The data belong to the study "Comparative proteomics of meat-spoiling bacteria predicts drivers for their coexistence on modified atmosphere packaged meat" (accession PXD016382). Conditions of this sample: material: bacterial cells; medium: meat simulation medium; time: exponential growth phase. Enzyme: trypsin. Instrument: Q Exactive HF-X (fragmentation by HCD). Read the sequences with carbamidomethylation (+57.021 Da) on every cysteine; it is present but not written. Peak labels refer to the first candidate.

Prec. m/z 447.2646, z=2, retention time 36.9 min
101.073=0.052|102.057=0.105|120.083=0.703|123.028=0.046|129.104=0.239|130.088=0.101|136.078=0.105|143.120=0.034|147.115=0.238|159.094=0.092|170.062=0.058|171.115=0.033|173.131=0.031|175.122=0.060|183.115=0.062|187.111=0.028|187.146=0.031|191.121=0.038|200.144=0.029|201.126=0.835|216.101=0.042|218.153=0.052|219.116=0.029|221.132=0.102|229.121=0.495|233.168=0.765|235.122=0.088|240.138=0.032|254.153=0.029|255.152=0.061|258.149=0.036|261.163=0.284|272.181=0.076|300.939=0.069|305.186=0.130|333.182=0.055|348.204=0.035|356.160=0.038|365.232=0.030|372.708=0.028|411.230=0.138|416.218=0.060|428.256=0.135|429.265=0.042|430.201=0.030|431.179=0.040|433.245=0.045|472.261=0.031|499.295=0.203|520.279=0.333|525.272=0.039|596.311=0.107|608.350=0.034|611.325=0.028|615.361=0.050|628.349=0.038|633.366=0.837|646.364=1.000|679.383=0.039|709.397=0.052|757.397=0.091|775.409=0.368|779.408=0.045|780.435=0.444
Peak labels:
y(6): 633.366
y(2)-NH3: 201.126
a(2): 233.168
immonium F: 120.083
y(7): 780.435
y(5): 520.279
b(2): 261.163
y(1)-H2O: 129.104
y(1): 147.115
y(3): 305.186
y(1)-NH3: 130.088
y(4)-NH3: 416.218
immonium Q: 101.073
y(2): 218.153
y(6)-H2O: 615.361
y(4): 433.245
SQ internal: 216.101
Peptide call: IFLSQSAK
Conf.: 99%
Molecular formula: C41H68N10O12 | Theoretical neutral mass: 892.5018 Da | Bonds covered: 7 of 7 | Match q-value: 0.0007 | From protein: LTA synthase family protein (RAK27_07395, A0AAW9K457) | Location: 398-405 | Observed mass: 892.515 Da | Residues the ladder does not order: none